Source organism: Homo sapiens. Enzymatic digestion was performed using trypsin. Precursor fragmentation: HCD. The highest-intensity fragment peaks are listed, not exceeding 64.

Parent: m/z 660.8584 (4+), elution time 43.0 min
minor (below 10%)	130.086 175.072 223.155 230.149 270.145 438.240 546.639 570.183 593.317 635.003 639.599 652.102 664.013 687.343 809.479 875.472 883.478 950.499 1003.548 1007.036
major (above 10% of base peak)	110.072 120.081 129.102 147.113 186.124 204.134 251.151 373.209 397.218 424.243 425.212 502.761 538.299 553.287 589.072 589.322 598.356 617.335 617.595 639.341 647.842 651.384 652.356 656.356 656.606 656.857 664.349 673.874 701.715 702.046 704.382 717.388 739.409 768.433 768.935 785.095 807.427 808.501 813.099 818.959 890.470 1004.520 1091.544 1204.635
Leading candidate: SSLHLLSHETKIGSFLSNRTLDGK
Reliability: confident
Molecular formula: C115H190N34O37; Calculated mass: 2639.4031 Da; Precursor mass error: +0.5 ppm; Cleavages seen: 15 of 23; Source protein: Centrosomal protein 43 (CEP43, O95684); Measured neutral mass: 2639.404 Da; Residues the ladder does not order: G13-F15, S17-D22
Marked peaks:
110.072	immonium H
120.081	immonium F
129.102	y1-18
130.086	y1-17
147.113	y1
175.072	b2
186.124	y2-18
204.134	y2
223.155	int LH-28
230.149	int TK
251.151	int LH
270.145	b3-18
397.218	a4
425.212	b4
438.240	b8(2+)
502.761	b9(2+)
538.299	b5
553.287	b10(2+)
589.072	y21(4+)
589.322	y16(3+)
617.335	b11(2+)
635.003	y17(3+)
647.842	y12(2+)
651.384	b6
656.356	prec-18(4+)
656.606	prec-17(4+)
656.857	prec-17(4+)+i
664.013	y18(3+)
664.349	y18(3+)+i
673.874	b12(2+)
701.715	y19(3+)
702.046	y19(3+)+i
704.382	y13(2+)
739.409	y20(3+)
768.433	y14(2+)
768.935	y14(2+)+i
785.095	y21(3+)
813.099	b22(3+)
818.959	y15(2+)
875.472	b8
883.478	y16(2+)
890.470	y8
1003.548	y9
1004.520	b9